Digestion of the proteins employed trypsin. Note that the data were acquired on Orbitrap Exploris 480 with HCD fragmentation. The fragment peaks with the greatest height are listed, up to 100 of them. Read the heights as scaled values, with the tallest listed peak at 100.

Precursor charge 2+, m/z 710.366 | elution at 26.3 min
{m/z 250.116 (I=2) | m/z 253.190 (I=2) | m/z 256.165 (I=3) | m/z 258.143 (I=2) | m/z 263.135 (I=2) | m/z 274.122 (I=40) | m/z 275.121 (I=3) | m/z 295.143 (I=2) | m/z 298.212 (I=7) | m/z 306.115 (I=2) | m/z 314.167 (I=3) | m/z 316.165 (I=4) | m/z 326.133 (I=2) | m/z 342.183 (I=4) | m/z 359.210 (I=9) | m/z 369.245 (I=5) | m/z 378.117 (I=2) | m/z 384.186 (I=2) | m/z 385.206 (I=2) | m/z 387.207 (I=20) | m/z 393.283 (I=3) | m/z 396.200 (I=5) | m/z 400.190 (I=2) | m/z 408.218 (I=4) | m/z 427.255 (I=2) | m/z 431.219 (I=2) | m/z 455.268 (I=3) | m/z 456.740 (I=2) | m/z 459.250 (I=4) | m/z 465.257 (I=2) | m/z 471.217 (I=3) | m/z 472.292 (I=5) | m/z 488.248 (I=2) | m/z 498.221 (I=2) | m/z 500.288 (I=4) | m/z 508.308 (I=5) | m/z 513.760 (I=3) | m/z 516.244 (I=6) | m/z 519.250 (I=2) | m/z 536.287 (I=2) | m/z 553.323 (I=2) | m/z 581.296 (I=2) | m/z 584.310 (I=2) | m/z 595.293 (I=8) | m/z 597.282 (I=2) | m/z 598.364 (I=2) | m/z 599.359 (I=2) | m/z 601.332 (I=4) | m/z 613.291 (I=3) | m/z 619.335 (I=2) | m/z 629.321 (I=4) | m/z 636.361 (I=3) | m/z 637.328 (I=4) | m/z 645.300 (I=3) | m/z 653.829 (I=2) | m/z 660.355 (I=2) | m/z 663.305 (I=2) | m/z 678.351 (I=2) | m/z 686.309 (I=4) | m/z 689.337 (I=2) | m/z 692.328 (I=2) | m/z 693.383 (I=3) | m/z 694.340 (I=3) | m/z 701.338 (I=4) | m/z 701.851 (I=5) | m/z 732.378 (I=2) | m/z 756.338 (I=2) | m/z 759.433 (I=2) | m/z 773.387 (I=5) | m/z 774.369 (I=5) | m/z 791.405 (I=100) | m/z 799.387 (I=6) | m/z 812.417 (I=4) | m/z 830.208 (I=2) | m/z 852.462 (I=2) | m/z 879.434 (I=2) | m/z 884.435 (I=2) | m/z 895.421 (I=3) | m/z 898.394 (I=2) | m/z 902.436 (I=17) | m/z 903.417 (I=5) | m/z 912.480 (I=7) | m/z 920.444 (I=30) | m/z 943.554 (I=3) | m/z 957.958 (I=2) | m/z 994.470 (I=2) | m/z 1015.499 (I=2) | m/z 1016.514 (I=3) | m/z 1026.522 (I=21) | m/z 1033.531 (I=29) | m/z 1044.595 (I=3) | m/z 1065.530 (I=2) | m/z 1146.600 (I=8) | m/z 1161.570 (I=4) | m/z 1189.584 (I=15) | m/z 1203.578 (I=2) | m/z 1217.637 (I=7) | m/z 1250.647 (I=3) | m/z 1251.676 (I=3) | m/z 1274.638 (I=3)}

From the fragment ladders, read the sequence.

The precursor's neutral mass is 1418.717 Da, given m/z 710.366 and charge 2+.

Starting from water plus a proton (19.018), the y series reads from the C-terminus:
y(n) 408.218: +389.200 = residues not identified by this step
y(n) 536.287: +128.069 = Q
y(n) 637.328: +101.041 = T
y(n) 694.340: +57.012 = G
y(n) 791.405: +97.065 = P
y(n) 920.444: +129.039 = E
y(n) 1033.531: +113.087 = L/I
y(n) 1146.600: +113.069 = L/I
y(n) 1217.637: +71.037 = A
Difference between MH+ and the last y ion: 202.09 = perhaps A + M, or T + T (order unknown)

Reading the b ions from the N-terminus, with a proton (1.007) as the start:
b(n) 274.122: +273.115 = perhaps C(+57.02) + L/I, or S + W (order unknown)
b(n) 387.207: +113.085 = L/I
b(n) 500.288: +113.081 = L/I
b(n) 629.321: +129.033 = E

So far the sequence reads <gap 202.09>ALLEPGTQ<gap 389.200>, with masses in place of the unread parts. I and L are not distinguished.

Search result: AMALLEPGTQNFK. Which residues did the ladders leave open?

The gap of 202.09 is AM, calculated 202.078.
The gap of 389.200 is NFK, calculated 389.206.
Whole peptide: calculated 1418.723 Da, measured 1418.717.

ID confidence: very high
What each peak is:
274.122,b3
298.212,int(ALL)
359.210,a4
384.186,int(PGTQ)
387.207,b4
396.200,y7^2
408.218,y3
427.255,int(ALLE)
472.292,a5
500.288,b5
519.250,y4-NH3
536.287,y4
601.332,a6
629.321,b6
637.328,y5
645.300,int(PGTQNF)
694.340,y6
701.851,p-NH3^2
773.387,y7-H2O
774.369,y7-NH3
791.405,y7
902.436,y8-H2O
903.417,y8-NH3
920.444,y8
1016.514,y9-NH3
1033.531,y9
1146.600,y10
1217.637,y11